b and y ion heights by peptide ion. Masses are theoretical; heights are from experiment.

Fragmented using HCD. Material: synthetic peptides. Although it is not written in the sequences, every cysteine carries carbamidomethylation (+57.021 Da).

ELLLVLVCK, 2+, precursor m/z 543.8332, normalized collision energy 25
mz[147.113]=5 [y1]  mz[243.134]=55 [b2]
mz[307.143]=26 [y2]  mz[309.686]=1 [y5^2+]
mz[356.218]=29 [b3]  mz[366.228]=6 [y6^2+]
mz[406.212]=28 [y3]  mz[422.770]=11 [y7^2+]
mz[469.302]=9 [b4]  mz[479.312]=1 [y8^2+]
mz[519.296]=96 [y4]  mz[568.370]=5 [b5]
mz[618.364]=100 [y5]  mz[681.455]=2 [b6]
mz[731.448]=59 [y6]  mz[780.523]=1 [b7]
mz[844.532]=43 [y7]  mz[940.554]=1 [b8]
mz[957.617]=1 [y8]

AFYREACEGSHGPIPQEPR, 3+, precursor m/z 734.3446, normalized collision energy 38
mz[175.119]=21 [y1]  mz[219.113]=6 [b2]
mz[272.172]=100 [y2]  mz[313.666]=7 [y5^2+]
mz[401.214]=4 [y3]  mz[515.775]=7 [y9^2+]
mz[529.273]=5 [y4]  mz[538.277]=6 [b4]
mz[626.326]=88 [y5]  mz[654.775]=9 [b11^2+]
mz[667.320]=4 [b5]  mz[683.286]=21 [b12^2+]
mz[731.812]=2 [b13^2+]  mz[738.357]=10 [b6]
mz[739.410]=7 [y6]  mz[788.354]=10 [b14^2+]
mz[836.462]=70 [y7]  mz[893.484]=92 [y8]
mz[898.388]=8 [b7]  mz[965.431]=2 [b17^2+]
mz[1027.430]=15 [b8]  mz[1030.543]=6 [y9]
mz[1084.452]=21 [b9]  mz[1117.575]=1 [y10]
mz[1171.484]=40 [b10]  mz[1308.543]=6 [b11]
mz[1365.564]=4 [b12]

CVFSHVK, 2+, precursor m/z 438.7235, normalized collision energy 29
mz[147.113]=15 [y1]  mz[246.181]=11 [y2]
mz[260.106]=22 [b2]  mz[309.174]=4 [y5^2+]
mz[316.136]=3 [b5^2+]  mz[358.708]=1 [y6^2+]
mz[365.671]=1 [b6^2+]  mz[383.240]=14 [y3]
mz[407.175]=3 [b3]  mz[470.272]=21 [y4]
mz[494.207]=1 [b4]  mz[617.341]=100 [y5]
mz[631.266]=5 [b5]  mz[716.409]=13 [y6]
mz[730.334]=2 [b6]

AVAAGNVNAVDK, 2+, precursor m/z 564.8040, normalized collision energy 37
mz[147.113]=13 [y1]  mz[171.113]=100 [b2]
mz[242.150]=48 [b3]  mz[262.140]=23 [y2]
mz[313.187]=4 [b4]  mz[361.208]=15 [y3]
mz[432.245]=21 [y4]  mz[484.251]=2 [b6]
mz[546.288]=35 [y5]  mz[645.357]=16 [y6]
mz[697.363]=4 [b8]  mz[759.400]=11 [y7]
mz[816.421]=46 [y8]  mz[887.458]=31 [y9]
mz[958.495]=41 [y10]

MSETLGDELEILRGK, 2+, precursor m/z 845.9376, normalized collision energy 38
mz[147.113]=2 [y1]  mz[204.134]=5 [y2]
mz[219.080]=22 [b2]  mz[348.122]=7 [b3]
mz[360.235]=11 [y3]  mz[449.170]=12 [b4]
mz[473.319]=14 [y4]  mz[565.314]=2 [y10^2+]
mz[586.404]=23 [y5]  mz[621.856]=2 [y11^2+]
mz[672.380]=2 [y12^2+]  mz[715.446]=20 [y6]
mz[780.417]=1 [y14^2+]  mz[828.530]=28 [y7]
mz[957.573]=40 [y8]  mz[1072.600]=19 [y9]
mz[1129.621]=100 [y10]  mz[1242.705]=35 [y11]
mz[1343.753]=19 [y12]  mz[1472.796]=5 [y13]
mz[1559.828]=4 [y14]

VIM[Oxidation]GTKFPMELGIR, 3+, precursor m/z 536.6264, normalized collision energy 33
mz[175.119]=19 [y1]  mz[213.160]=30 [b2]
mz[229.658]=1 [y4^2+]  mz[288.203]=7 [y2]
mz[294.179]=3 [y5^2+]  mz[345.224]=21 [y3]
mz[360.195]=10 [b3]  mz[408.226]=20 [y7^2+]
mz[458.309]=30 [y4]  mz[481.760]=4 [y8^2+]
mz[545.807]=5 [y9^2+]  mz[587.351]=34 [y5]
mz[596.331]=3 [y10^2+]  mz[624.842]=16 [y11^2+]
mz[646.359]=3 [b6]  mz[698.360]=81 [y12^2+]
mz[718.392]=17 [y6]  mz[754.902]=8 [y13^2+]
mz[793.428]=4 [b7]  mz[815.444]=100 [y7]
mz[962.513]=37 [y8]  mz[1090.608]=7 [y9]
mz[1248.677]=1 [y11]

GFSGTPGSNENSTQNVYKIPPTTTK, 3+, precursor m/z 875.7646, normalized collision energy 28
mz[147.113]=4 [y1]  mz[205.097]=10 [b2]
mz[292.129]=6 [b3]  mz[450.198]=14 [b5]
mz[547.309]=5 [y5]  mz[644.361]=100 [y6]
mz[757.445]=14 [y7]  mz[846.452]=6 [y15^2+]
mz[885.540]=4 [y8]  mz[910.973]=5 [y16^2+]
mz[1011.511]=4 [y18^2+]  mz[1040.021]=9 [y19^2+]
mz[1048.604]=12 [y9]  mz[1088.548]=75 [y20^2+]

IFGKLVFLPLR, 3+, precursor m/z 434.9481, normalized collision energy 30
mz[175.119]=28 [y1]  mz[193.132]=15 [y3^2+]
mz[249.674]=1 [y4^2+]  mz[261.160]=10 [b2]
mz[288.203]=8 [y2]  mz[385.256]=100 [y3]
mz[446.276]=25 [b4]  mz[493.331]=5 [y8^2+]
mz[498.340]=28 [y4]  mz[521.842]=7 [y9^2+]
mz[559.360]=5 [b5]  mz[595.376]=11 [y10^2+]
mz[645.408]=64 [y5]  mz[658.429]=12 [b6]
mz[744.477]=52 [y6]  mz[805.497]=17 [b7]
mz[857.561]=48 [y7]

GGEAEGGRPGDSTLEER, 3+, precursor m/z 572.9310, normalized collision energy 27
mz[115.050]=10 [b2]  mz[175.119]=2 [y1]
mz[217.106]=1 [y3^2+]  mz[244.093]=20 [b3]
mz[273.648]=1 [y4^2+]  mz[304.162]=5 [y2]
mz[315.130]=9 [b4]  mz[324.172]=1 [y5^2+]
mz[357.662]=1 [b8^2+]  mz[367.688]=1 [y6^2+]
mz[433.204]=2 [y3]  mz[444.173]=4 [b5]
mz[501.194]=1 [b6]  mz[502.238]=3 [y9^2+]
mz[535.729]=1 [b12^2+]  mz[546.288]=3 [y4]
mz[558.215]=1 [b7]  mz[580.289]=2 [y10^2+]
mz[586.252]=1 [b13^2+]  mz[608.799]=10 [y11^2+]
mz[637.310]=100 [y12^2+]  mz[647.336]=1 [y5]
mz[701.831]=78 [y13^2+]  mz[707.316]=1 [b15^2+]
mz[714.317]=1 [b8]  mz[734.368]=4 [y6]
mz[737.350]=65 [y14^2+]  mz[801.871]=3 [y15^2+]
mz[830.382]=1 [y16^2+]  mz[849.395]=1 [y7]
mz[868.391]=1 [b10]  mz[906.416]=1 [y8]
mz[1003.469]=2 [y9]

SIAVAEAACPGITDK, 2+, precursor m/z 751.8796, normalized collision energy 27
mz[147.113]=3 [y1]  mz[201.123]=36 [b2]
mz[262.140]=5 [y2]  mz[272.160]=94 [b3]
mz[363.187]=28 [y3]  mz[371.229]=26 [b4]
mz[395.692]=1 [y7^2+]  mz[442.266]=11 [b5]
mz[466.729]=1 [y9^2+]  mz[476.271]=3 [y4]
mz[531.250]=2 [y10^2+]  mz[533.293]=3 [y5]
mz[566.769]=5 [y11^2+]  mz[571.309]=7 [b6]
mz[616.303]=3 [y12^2+]  mz[630.346]=71 [y6]
mz[642.346]=8 [b7]  mz[651.822]=3 [y13^2+]
mz[713.383]=7 [b8]  mz[790.376]=45 [y7]
mz[861.413]=56 [y8]  mz[873.413]=4 [b9]
mz[932.451]=55 [y9]  mz[970.466]=1 [b10]
mz[1027.488]=1 [b11]  mz[1061.493]=59 [y10]
mz[1132.530]=100 [y11]  mz[1140.572]=2 [b12]
mz[1231.599]=18 [y12]  mz[1241.620]=1 [b13]
mz[1302.636]=17 [y13]